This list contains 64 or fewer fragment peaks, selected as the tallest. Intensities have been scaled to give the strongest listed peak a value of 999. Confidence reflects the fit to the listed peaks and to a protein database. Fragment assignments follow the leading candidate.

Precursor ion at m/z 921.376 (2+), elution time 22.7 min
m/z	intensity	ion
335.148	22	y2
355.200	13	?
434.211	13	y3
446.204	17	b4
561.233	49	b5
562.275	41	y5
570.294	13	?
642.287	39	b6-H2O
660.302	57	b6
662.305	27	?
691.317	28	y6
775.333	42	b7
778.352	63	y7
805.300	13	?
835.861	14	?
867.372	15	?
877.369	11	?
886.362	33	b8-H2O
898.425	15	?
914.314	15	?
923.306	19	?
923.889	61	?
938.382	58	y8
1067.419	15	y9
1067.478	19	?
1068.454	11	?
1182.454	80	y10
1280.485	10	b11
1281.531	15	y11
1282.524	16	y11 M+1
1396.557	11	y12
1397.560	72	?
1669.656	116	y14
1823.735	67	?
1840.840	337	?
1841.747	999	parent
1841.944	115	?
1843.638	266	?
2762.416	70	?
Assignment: TAC[Carbamidomethyl]LDVDEC[Carbamidomethyl]SEGAVC[Carbamidomethyl]R
Probability: 0.99
Formula: C70H116N22O30S3
Share of listed intensity explained: 60%
Cleavages seen: 11 of 15
Precursor neutral mass: 1840.737 Da
Stretches of unproven order: T1-A2, C3-L4, G12-A13, C15-R16

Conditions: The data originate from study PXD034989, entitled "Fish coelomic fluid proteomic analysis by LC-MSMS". Conditions of this sample: organism: Oncorhynchus mykiss. The digesting enzyme was trypsin. Source instrument: timsTOF Pro.